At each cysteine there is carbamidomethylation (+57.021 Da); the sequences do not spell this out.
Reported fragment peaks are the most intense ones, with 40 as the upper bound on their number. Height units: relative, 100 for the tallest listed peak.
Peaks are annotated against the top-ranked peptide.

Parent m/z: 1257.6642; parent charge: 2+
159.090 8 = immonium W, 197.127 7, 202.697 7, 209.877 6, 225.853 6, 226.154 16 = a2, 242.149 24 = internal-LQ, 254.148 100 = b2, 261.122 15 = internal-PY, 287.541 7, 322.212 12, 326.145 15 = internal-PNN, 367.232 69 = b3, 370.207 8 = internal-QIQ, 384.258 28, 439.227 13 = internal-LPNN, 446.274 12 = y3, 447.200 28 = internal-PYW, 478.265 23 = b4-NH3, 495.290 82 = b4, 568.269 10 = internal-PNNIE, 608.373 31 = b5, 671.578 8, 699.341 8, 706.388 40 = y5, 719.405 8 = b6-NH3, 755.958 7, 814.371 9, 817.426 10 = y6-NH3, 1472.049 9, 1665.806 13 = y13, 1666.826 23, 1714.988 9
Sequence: [Delta:H(2)C(2)]-INLQIQLPNNIEYTQPYWLK (uncertain, 40%)
Observed mass: 2513.314 Da

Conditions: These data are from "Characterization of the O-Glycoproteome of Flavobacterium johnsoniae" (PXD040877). The sample comes from Flavobacterium johnsoniae UW101. Sample conditions: strain: UW101; material: soluble fraction; extract: SDS-PAGE gel bands, trypsin digest. The protease used was trypsin. Instrument: Orbitrap Fusion Lumos.